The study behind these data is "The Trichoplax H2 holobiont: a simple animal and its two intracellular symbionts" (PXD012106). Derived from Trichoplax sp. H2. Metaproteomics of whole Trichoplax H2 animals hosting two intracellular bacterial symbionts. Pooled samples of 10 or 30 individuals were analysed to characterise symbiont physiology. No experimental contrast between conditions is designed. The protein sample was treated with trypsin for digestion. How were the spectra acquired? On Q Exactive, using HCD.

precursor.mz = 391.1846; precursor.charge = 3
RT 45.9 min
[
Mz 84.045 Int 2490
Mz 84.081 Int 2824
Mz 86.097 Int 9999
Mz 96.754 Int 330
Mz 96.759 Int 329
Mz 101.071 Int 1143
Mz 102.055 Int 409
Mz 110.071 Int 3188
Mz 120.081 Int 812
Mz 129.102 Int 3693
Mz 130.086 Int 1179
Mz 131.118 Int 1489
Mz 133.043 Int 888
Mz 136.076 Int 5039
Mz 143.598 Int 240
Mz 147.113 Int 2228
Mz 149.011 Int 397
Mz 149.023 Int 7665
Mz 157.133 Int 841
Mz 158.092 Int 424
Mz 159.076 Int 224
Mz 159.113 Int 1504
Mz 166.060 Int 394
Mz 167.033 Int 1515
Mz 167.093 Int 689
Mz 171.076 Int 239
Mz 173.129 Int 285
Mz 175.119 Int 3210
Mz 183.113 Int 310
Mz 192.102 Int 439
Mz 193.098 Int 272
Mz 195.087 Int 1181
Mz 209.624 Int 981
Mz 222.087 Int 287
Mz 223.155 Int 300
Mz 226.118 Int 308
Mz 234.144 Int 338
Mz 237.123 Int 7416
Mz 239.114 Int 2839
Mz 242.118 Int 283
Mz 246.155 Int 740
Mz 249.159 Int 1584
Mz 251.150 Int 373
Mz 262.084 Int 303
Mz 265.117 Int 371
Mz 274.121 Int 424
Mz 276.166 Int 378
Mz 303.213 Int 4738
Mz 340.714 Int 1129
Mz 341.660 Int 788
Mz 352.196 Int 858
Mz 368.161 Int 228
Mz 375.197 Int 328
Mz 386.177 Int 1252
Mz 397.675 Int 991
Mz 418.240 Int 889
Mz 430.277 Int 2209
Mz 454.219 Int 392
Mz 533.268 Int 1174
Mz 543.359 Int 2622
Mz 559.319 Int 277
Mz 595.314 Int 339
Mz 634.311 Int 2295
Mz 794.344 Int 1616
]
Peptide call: TYIC[Carbamidomethyl]TN[Deamidated]DKR
Estimated probability: 0.99
Mods: carbamidomethylation on C4 and deamidation on N6 | Error: -1.7 ppm | Intensity explained: 47% | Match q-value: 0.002 | Measured neutral mass: 1170.532 Da
Fragment matches: y1 175.119, y2 303.213, y3 418.240, y3^2 209.624, y4 533.268, y5 634.311, y6 794.344, y6^2 397.675, y7^2 454.219, b2 265.117, y1-17 158.092, y2-17^2 143.598, a2 237.123, internal-C[Carbamidomethyl]T 262.084, internal-IC[Carbamidomethyl] 274.121, imm K-17 84.081, imm L/I 86.097, imm C(cam) 133.043, imm Y 136.076